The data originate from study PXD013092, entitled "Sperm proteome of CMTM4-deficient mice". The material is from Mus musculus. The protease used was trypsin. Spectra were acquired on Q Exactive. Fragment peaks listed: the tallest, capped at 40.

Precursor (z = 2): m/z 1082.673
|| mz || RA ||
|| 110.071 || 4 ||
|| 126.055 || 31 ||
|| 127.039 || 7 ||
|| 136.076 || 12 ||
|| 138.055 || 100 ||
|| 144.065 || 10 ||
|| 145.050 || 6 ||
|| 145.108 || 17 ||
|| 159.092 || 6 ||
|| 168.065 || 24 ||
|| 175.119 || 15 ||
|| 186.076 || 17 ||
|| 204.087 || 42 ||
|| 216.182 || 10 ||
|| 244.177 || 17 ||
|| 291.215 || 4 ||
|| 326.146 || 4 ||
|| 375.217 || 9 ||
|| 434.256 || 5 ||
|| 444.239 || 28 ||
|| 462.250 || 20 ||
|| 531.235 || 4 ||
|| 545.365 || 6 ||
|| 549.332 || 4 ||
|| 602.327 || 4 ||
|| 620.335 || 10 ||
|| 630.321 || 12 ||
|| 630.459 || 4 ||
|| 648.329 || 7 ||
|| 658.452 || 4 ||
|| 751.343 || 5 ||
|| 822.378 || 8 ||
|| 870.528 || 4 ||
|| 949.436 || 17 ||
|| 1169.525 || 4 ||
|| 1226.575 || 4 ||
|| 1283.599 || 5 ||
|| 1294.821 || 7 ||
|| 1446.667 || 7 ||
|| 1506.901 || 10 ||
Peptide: [iTRAQ4plex]-K[iTRAQ4plex]QLPDVQLLAQQLLLR (0.90)
Calculated monoisotopic mass: 2163.3347 Da
Intensity explained: 13%
Bonds covered: 4 of 15
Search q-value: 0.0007
Species: Mus musculus
Measured neutral mass: 2163.331 Da
Peak labels:
145.108	intact tag
175.119	y1
1506.901	y13
1294.821	y11
545.365	b2
658.452	b3
870.528	b5
630.459	a3